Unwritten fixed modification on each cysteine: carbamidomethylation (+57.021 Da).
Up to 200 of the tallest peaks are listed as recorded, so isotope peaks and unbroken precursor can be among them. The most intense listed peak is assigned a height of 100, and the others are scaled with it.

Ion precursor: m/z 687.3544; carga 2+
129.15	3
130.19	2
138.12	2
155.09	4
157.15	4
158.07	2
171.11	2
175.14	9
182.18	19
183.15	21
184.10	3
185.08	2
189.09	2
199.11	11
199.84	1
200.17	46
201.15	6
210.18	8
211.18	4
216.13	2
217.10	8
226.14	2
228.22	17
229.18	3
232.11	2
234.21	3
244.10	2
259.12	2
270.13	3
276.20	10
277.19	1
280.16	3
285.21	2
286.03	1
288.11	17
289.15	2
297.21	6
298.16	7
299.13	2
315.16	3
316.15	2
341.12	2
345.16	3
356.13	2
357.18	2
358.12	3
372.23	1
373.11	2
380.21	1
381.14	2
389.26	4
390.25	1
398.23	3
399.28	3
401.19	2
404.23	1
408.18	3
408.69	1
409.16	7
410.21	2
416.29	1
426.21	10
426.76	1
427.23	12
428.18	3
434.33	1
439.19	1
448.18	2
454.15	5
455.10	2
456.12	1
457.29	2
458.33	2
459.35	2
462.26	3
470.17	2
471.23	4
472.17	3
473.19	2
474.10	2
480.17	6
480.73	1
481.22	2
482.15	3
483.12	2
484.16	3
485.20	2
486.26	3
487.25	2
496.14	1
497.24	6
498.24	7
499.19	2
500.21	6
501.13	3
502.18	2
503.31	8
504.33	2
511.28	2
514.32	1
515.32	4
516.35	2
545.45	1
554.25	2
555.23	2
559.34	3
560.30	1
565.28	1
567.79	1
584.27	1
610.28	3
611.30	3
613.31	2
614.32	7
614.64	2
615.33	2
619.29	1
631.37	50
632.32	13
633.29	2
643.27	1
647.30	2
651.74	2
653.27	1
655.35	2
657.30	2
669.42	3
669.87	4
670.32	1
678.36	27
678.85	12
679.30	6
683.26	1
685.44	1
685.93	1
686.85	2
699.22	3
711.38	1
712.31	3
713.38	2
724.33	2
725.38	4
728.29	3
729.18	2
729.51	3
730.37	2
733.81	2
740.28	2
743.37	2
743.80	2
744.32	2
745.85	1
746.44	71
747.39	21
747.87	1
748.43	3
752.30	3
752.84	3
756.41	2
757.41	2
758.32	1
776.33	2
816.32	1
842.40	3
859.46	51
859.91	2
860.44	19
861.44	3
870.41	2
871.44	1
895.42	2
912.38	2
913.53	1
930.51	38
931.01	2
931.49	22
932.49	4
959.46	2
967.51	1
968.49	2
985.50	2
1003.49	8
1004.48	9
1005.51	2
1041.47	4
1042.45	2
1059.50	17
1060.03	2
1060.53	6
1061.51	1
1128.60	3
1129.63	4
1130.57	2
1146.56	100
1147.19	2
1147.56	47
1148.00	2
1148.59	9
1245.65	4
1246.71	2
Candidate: QVSEAIDQNITR [99%]
Chemical formula: C56H96N18O22
Share of listed intensity explained: 52%
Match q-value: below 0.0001
Source protein: Late competence development protein ComFB (Tery_1169, Q116P4)
Position in protein: 131-142
Neutral mass: 1372.694 Da
Stretches of unproven order: none
Peak assignments: [(1146.56, "y10"), (746.44, "y6"), (859.46, "y7"), (631.37, "y5"), (200.17, "a2"), (930.51, "y8"), (678.36, "precursor-H2O++"), (747.39, "y6 isotope"), (228.22, "b2"), (1059.50, "y9"), (632.32, "y5 isotope"), (427.23, "b4-NH3"), (276.20, "y2"), (426.21, "b4-H2O"), (175.14, "y1"), (503.31, "y4"), (210.18, "b2-H2O"), (498.24, "b5-NH3"), (298.16, "b3-NH3"), (497.24, "b5-H2O"), (297.21, "b3-H2O"), (389.26, "y3"), (725.38, "b7-H2O"), (1245.65, "y11"), (157.15, "y1-H2O"), (515.32, "b5"), (1128.60, "y10-H2O"), (486.26, "y4-NH3"), (315.16, "b3"), (610.28, "b6-H2O"), (428.18, "b4-NH3 isotope"), (743.37, "b7"), (259.12, "y2-NH3"), (1246.71, "y11 isotope"), (504.33, "y4 isotope"), (499.19, "b5-NH3 isotope"), (390.25, "y3 isotope")]

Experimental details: Species sampled: Trichodesmium erythraeum IMS101. Sample details: strain: IMS101. Proteins were digested with trypsin. Recorded on Orbitrap Fusion. The fragment scans are low resolution (about ±0.5 m/z).